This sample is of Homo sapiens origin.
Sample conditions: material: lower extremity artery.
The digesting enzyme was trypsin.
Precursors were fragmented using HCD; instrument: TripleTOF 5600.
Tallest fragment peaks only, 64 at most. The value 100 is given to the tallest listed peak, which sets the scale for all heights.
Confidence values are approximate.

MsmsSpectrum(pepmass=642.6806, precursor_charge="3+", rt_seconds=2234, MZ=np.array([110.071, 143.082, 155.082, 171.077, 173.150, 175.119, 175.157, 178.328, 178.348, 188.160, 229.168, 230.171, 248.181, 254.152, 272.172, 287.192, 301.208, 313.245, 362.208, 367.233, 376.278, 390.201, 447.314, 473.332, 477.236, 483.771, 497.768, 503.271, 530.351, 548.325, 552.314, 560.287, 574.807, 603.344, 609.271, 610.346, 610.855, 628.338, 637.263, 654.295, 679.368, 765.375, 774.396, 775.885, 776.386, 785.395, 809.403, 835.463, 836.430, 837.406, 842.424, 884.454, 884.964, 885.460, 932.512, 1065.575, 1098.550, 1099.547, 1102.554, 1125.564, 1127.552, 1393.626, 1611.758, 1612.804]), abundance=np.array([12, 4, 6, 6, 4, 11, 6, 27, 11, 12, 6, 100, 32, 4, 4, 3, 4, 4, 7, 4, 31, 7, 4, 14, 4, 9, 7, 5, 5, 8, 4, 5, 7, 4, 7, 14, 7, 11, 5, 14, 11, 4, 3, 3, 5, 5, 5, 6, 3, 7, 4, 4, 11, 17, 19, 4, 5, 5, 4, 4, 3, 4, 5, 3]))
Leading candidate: (tmt)-C(cam)SC(cam)K(tmt)PGVMGDK(tmt)
Certainty: 0.99
Formula: C72[13C]12H143N18[15N]3O23S3; Error: +3.0 ppm; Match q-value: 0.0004; From protein: Laminin subunit gamma-1 (LAMC1, P11047); Residues: 416-426; Protein's organism: Homo sapiens; Precursor neutral mass: 1925.020 Da
Annotated peaks: 230.171 -> intact tag, 254.152 -> int(PGV), 362.208 -> a1, 376.278 -> y1, 390.201 -> b1, 477.236 -> b2, 497.768 -> b4^2, 548.325 -> y3, 574.807 -> b6^2, 609.271 -> a3, 637.263 -> b3, 679.368 -> y4, 775.885 -> b10^2, 776.386 -> b10^2 13C, 835.463 -> y6, 932.512 -> y7